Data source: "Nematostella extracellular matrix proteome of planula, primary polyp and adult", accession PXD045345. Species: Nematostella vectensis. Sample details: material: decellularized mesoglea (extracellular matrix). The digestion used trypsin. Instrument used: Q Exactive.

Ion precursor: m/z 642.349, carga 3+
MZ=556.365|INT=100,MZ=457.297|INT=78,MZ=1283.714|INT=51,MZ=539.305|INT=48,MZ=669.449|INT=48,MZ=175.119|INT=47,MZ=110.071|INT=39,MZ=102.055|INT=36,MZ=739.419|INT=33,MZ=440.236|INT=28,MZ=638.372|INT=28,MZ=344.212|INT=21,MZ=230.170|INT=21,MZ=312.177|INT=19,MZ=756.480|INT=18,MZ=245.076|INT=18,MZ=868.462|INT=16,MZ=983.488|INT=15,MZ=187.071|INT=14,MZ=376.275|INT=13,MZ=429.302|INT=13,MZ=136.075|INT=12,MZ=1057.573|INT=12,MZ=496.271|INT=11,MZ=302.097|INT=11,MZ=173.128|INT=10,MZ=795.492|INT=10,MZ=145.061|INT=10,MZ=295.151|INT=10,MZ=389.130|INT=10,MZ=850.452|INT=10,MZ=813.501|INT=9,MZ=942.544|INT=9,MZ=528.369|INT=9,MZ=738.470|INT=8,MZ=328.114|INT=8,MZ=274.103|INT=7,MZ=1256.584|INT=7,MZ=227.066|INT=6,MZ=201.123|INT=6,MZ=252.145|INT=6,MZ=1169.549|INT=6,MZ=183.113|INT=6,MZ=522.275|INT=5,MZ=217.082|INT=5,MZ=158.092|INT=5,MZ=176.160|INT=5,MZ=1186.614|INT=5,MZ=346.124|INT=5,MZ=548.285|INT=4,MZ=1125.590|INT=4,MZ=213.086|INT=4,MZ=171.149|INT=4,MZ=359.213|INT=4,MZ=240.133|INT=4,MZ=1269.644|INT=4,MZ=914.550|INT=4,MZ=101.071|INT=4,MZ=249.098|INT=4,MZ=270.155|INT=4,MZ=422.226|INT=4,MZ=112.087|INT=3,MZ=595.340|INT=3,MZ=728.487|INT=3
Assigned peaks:
101.071: Imm-Q
102.055: Imm-E
110.071: Imm-H
112.087: Imm-R-NH3
145.061: int SG
158.092: y1-NH3
173.128: int LS-CO
175.119: y1
183.113: int LS-H2O
187.071: int GE
201.123: int LS
217.082: int ED-CO
227.066: int ED-H2O
230.170: whole tag
245.076: int ED
270.155: y4++
274.103: int SGE
295.151: y2-NH3
302.097: int GED
312.177: y2
328.114: int DET-H2O
344.212: b1
346.124: int DET
389.130: int SGED
422.226: y3-H2O
429.302: a2
440.236: y3
457.297: b2
522.275: y4-NH3
528.369: a3
539.305: y4
556.365: b3
638.372: y5
669.449: b4
728.487: a5
738.470: b5-H2O
739.419: y6
756.480: b5
795.492: b6-H2O
813.501: b6
850.452: y7-H2O
868.462: y7
914.550: a7
942.544: b7
983.488: y8
1057.573: b8
1169.549: y10
1186.614: b9
1256.584: y11
1269.644: b10-H2O
What it could be: {"[+229.1629]-NLVLSGEDETVVQHR": 0.99}
Modifications: a TMT 6/10/11-plex tag on the N-terminus; Molecular formula: C79[13C]4H138N23[15N]O28; Theoretical neutral mass: 1924.0217 Da; Backbone bonds with an ion: 14 of 14; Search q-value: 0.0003; Species: Nematostella vectensis; Observed mass: 1924.025 Da